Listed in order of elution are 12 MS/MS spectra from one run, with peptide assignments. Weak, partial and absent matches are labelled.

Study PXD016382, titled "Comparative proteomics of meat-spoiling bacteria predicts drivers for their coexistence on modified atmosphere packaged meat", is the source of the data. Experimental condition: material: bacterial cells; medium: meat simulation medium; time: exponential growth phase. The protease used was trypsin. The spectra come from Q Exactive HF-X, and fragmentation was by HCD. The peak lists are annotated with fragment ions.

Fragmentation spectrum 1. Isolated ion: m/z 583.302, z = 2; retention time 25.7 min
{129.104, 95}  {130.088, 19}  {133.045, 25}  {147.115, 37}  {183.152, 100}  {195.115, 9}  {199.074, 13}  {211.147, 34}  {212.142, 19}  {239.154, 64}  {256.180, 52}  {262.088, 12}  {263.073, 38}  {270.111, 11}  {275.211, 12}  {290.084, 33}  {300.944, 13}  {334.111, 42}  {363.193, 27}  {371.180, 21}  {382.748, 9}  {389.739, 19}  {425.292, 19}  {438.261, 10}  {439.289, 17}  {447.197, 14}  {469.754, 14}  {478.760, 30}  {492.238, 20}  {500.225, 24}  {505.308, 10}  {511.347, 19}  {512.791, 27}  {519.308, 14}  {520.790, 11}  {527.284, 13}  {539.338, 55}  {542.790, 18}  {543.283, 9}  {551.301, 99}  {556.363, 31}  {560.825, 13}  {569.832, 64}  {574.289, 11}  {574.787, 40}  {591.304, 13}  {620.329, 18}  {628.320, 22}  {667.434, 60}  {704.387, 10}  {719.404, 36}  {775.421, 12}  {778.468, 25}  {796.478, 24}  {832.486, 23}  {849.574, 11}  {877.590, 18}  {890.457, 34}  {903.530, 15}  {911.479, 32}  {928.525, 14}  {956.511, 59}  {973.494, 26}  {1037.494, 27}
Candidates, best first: unidentified

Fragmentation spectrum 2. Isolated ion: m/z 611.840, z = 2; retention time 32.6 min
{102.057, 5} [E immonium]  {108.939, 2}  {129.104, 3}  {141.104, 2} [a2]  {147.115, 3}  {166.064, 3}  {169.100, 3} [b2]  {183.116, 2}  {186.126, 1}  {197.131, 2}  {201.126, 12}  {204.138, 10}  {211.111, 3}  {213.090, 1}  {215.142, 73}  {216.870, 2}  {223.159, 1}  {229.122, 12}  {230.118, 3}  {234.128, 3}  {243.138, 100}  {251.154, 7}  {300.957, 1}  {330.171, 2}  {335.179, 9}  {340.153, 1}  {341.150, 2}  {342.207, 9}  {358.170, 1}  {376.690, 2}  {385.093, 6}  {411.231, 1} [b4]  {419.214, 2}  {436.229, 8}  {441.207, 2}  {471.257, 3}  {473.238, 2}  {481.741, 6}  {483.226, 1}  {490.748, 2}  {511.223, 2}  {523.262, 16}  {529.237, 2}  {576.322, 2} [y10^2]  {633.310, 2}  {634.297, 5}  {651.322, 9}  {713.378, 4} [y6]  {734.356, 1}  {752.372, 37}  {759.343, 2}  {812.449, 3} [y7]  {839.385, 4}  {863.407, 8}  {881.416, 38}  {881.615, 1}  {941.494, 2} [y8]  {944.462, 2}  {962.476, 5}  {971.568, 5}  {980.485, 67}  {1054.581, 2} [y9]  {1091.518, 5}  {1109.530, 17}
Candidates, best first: {"APLEVTVNSHR": 0.90}
Protein: Ribosome maturation factor RimM (rimM, A0A7Z8CXD4)
Protein positions: 47-57
Further peaks fit a co-eluting peptide: IEVETQSTMGK (2+, m/z 611.81): 147.115 -> y1, 204.138 -> y2, 243.138 -> b2, 335.179 -> y3, 342.207 -> b3, 436.229 -> y4, 523.262 -> y5, 651.322 -> y6, 752.372 -> y7, 881.416 -> y8, 980.485 -> y9, 1109.530 -> y10

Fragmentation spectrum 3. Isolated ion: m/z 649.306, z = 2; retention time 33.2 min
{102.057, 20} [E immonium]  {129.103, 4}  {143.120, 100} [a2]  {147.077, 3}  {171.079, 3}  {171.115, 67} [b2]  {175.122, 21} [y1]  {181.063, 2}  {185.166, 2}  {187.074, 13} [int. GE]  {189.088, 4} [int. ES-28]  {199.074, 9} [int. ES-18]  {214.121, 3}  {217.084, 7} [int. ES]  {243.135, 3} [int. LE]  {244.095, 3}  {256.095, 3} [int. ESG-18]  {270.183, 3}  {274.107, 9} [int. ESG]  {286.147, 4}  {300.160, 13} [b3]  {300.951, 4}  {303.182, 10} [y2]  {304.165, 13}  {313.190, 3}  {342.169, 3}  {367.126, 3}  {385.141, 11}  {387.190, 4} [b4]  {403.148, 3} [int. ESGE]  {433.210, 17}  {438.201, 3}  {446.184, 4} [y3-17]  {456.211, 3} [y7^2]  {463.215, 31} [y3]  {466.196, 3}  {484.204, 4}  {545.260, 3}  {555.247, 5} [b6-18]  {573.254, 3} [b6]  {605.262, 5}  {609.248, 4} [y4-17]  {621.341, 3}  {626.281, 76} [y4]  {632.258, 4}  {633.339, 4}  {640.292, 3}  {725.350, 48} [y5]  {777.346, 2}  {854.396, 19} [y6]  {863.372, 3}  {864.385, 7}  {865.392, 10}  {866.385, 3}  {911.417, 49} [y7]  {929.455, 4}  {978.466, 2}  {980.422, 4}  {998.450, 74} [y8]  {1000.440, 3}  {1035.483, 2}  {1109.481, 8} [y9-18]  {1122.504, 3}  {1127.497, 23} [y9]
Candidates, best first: {"GLESGEVYC(cam)QR": 0.99}

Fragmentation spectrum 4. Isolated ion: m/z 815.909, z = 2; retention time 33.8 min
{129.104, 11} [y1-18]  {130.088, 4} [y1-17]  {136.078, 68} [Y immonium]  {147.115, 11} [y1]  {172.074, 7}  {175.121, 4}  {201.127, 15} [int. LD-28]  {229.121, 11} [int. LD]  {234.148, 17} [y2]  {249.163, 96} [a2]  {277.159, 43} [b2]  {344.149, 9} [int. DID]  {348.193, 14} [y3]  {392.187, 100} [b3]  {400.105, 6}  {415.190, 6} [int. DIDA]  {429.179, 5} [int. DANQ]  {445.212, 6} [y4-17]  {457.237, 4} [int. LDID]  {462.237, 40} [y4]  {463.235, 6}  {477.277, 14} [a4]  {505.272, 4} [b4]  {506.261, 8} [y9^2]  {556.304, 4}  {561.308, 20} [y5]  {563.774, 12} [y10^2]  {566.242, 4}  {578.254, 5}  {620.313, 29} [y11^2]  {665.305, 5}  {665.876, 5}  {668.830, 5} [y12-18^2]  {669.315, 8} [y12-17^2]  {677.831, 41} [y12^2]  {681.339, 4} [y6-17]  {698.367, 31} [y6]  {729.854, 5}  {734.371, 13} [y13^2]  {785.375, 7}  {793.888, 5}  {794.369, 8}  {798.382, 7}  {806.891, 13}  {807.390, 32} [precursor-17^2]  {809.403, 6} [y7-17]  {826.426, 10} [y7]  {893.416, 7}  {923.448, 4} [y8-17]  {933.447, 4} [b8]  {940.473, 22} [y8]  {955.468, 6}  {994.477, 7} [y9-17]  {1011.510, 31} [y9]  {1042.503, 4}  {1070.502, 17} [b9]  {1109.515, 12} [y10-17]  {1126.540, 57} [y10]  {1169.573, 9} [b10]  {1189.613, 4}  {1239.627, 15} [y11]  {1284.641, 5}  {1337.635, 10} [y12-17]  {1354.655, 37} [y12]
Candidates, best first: {"YLDIDANQHVNNSK": 0.99}

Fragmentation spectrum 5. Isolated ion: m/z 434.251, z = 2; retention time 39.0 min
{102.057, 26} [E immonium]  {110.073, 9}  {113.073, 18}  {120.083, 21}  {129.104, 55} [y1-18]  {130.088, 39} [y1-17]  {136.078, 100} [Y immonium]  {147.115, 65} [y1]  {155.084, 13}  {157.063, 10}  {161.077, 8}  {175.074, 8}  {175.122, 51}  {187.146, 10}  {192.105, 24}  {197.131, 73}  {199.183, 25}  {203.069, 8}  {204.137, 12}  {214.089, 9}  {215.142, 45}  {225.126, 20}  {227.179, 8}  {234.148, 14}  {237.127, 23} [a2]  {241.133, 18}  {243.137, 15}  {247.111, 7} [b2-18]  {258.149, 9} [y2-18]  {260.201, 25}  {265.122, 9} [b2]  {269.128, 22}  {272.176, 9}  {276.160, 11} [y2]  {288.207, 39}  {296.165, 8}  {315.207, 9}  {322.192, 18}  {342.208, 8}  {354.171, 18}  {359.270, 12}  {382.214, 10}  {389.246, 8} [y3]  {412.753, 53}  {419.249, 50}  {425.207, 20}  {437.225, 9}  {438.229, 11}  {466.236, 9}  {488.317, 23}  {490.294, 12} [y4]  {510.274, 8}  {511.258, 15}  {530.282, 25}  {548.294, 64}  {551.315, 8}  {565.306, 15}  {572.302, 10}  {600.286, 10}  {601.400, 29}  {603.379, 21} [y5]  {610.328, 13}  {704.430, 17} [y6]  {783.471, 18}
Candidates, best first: {"YTLTIEK": 0.99}
Protein: 3-dehydroquinate synthase (aroB, A0AAW8RAM8)
Protein positions: 12-18

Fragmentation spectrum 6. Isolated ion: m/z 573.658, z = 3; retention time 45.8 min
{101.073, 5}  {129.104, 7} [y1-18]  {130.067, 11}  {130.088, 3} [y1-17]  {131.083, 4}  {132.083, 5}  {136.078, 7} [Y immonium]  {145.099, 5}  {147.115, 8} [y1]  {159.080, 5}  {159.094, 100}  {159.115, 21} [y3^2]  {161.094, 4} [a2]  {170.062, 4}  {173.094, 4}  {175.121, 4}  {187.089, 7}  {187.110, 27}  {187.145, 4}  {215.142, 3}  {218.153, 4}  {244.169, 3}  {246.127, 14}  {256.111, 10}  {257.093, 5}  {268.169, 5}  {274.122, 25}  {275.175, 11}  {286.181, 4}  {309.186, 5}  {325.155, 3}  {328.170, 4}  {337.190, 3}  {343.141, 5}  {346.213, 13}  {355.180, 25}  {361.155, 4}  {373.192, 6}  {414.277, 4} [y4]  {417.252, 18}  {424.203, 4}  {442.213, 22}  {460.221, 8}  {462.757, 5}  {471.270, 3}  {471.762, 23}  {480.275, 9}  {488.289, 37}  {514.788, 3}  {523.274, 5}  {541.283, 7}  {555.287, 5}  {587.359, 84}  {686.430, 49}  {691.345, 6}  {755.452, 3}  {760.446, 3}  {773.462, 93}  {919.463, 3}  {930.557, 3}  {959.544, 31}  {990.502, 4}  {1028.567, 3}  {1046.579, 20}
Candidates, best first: {"TSQYNIEEIVKPAVK": 0.60, "something unlisted": 0.40}

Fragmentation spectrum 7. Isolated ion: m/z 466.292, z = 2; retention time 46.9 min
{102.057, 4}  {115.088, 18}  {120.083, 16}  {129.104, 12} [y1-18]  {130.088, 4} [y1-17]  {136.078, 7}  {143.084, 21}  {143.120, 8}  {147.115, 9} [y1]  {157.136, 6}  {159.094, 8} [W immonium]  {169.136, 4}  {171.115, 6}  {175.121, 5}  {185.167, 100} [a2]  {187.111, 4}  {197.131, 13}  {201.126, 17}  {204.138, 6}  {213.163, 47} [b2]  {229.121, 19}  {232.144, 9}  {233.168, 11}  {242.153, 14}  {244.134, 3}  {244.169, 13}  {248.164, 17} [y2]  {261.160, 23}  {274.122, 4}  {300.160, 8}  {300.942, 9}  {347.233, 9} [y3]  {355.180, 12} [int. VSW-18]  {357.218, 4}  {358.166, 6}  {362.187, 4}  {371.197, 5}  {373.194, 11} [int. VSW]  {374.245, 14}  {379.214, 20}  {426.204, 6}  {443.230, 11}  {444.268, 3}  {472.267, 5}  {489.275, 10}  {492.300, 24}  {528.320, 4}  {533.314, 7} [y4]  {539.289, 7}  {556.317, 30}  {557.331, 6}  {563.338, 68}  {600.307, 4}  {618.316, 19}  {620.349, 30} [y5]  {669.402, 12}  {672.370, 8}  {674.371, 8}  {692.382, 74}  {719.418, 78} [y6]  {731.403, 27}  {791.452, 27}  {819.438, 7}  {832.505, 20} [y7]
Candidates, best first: {"VLVSWVTK": 0.99}

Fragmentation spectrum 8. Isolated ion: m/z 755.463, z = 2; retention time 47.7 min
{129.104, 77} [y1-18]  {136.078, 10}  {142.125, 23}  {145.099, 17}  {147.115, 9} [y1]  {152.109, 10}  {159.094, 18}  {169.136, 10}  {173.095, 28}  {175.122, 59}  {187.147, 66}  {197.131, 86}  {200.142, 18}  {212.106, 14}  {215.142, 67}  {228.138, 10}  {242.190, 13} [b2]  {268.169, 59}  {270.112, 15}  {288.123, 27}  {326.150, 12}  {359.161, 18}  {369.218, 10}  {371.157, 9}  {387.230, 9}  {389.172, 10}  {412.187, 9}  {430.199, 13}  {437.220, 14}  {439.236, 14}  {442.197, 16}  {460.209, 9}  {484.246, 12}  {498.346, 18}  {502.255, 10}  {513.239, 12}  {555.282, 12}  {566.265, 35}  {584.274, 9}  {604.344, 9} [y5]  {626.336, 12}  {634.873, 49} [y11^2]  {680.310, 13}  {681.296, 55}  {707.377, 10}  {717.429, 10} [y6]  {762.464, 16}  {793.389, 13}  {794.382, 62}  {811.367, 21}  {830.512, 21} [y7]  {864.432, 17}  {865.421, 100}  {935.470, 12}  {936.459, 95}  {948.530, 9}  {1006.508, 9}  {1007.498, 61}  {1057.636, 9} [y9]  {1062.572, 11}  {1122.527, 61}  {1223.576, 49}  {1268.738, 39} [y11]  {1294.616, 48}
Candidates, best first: {"KIPNNILLLNTEK": 0.90}
Further peaks fit a co-eluting peptide: LTATDAAAINEFDR (2+, m/z 754.38): 175.122 -> y1, 215.142 -> b2, 387.230 -> b4, 437.220 -> y3, 502.255 -> b5, 566.265 -> y4, 680.310 -> y5, 864.432 -> y7, 935.470 -> y8, 1006.508 -> y9

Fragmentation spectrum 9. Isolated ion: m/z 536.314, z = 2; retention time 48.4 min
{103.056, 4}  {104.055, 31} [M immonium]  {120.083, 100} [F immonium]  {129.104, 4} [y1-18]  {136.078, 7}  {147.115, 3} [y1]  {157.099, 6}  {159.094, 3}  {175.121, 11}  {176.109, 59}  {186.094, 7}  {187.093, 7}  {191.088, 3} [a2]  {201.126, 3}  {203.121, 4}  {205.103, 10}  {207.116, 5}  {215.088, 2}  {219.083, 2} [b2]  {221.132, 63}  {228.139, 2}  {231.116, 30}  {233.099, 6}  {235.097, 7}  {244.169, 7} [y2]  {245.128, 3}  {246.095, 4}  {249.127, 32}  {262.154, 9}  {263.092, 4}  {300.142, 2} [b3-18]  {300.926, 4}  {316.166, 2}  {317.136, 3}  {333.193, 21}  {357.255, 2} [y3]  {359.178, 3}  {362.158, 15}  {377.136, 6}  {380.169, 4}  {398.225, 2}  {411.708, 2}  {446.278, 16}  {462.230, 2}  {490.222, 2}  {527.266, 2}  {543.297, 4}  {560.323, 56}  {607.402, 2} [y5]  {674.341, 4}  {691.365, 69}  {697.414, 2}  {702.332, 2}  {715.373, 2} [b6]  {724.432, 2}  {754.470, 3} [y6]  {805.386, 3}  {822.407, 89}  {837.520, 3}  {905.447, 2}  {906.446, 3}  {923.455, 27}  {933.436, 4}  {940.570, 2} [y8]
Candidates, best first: {"MSVFHILPK": 0.99}
Further peaks fit a co-eluting peptide: FTMMNLASR (2+, m/z 535.77): 175.121 -> y1, 249.127 -> b2, 262.154 -> y2, 333.193 -> y3, 380.169 -> b3, 446.278 -> y4, 560.323 -> y5, 691.365 -> y6, 822.407 -> y7, 923.455 -> y8

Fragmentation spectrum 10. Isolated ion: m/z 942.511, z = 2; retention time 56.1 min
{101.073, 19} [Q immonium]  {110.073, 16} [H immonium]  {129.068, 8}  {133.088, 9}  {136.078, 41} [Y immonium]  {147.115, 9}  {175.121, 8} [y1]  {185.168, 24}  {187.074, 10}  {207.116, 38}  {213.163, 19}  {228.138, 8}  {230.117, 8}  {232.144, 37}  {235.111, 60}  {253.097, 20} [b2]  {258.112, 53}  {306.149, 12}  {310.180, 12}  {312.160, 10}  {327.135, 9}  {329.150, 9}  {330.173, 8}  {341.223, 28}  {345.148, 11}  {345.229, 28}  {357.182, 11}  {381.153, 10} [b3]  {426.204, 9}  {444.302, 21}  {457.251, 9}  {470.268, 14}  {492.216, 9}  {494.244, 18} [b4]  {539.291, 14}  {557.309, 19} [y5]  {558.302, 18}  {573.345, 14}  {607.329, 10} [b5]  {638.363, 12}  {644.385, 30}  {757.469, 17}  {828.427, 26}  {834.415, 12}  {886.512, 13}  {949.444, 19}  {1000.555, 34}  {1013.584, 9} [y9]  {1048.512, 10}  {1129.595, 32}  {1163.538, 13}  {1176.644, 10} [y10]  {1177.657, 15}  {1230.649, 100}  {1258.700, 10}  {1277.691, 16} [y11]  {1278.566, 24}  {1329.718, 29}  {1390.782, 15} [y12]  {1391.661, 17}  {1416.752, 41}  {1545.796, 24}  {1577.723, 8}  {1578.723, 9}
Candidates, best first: {"HDQILTYIETLPVGER": 0.90}
Protein: DRTGG domain-containing protein (CKN69_12340, A0A2R8A1G5)
Protein positions: 5-20
Further peaks fit a co-eluting peptide: LVQESVTENEIAEVIGR (2+, m/z 943.51): 213.163 -> b2, 232.144 -> y2, 341.223 -> b3, 345.229 -> y3, 444.302 -> y4, 470.268 -> b4, 573.345 -> y5, 644.385 -> y6, 757.469 -> y7, 886.512 -> y8, 1000.555 -> y9, 1129.595 -> y10, 1230.649 -> y11, 1329.718 -> y12, 1416.752 -> y13, 1545.796 -> y14

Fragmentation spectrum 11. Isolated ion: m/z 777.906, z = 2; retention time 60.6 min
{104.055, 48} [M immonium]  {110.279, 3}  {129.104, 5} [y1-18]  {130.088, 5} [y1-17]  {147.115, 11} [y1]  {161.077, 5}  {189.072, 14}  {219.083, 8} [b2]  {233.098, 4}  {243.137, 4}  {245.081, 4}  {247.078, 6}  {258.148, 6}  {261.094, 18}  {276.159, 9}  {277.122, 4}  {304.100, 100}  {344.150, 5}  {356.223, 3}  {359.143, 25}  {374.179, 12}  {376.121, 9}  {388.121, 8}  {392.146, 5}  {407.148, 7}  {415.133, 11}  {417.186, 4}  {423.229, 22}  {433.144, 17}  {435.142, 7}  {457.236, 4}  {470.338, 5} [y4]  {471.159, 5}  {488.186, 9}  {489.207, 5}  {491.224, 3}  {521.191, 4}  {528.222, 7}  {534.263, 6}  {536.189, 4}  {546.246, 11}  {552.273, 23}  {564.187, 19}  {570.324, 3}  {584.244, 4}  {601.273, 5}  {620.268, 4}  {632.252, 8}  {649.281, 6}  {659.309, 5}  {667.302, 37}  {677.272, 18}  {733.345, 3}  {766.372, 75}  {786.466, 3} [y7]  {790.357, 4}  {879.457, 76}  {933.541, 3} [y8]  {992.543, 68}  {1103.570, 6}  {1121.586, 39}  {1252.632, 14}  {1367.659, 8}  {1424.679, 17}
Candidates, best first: {"SMQQFFGQMPLLK": 0.90}
Protein: Transcription-repair-coupling factor (mfd, A0AAW8R9C1)
Protein positions: 384-396
Further peaks fit a co-eluting peptide: MGDMELIVDEFEK (2+, m/z 778.37): 189.072 -> b2, 276.159 -> y2, 304.100 -> b3, 423.229 -> y3, 435.142 -> b4, 552.273 -> y4, 564.187 -> b5, 667.302 -> y5, 677.272 -> b6, 766.372 -> y6, 790.357 -> b7, 879.457 -> y7, 992.543 -> y8, 1121.586 -> y9, 1252.632 -> y10, 1367.659 -> y11, 1424.679 -> y12

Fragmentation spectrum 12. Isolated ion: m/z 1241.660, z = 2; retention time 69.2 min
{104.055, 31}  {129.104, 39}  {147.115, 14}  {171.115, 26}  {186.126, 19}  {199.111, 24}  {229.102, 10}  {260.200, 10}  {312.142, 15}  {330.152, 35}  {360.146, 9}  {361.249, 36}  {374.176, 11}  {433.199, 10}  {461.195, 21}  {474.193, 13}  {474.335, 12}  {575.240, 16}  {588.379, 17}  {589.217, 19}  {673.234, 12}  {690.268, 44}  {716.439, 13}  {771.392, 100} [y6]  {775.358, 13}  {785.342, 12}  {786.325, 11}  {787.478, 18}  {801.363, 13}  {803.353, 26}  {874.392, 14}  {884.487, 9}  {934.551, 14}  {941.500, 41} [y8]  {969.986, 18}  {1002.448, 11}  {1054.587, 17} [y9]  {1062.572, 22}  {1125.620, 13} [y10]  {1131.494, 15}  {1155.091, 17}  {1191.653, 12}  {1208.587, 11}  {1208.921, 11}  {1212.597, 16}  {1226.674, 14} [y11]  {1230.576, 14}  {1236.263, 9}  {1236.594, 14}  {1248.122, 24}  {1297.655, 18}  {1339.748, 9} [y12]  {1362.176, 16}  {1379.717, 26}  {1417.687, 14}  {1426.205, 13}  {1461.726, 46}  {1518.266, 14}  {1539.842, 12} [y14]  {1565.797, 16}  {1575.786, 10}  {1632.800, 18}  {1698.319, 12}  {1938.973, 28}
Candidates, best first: {"VEEIEETIAELTALGIPC(cam)EPIR": 0.90}
Protein: VOC family protein (CKN69_05610, A0A2R8A2C2)
Protein positions: 81-102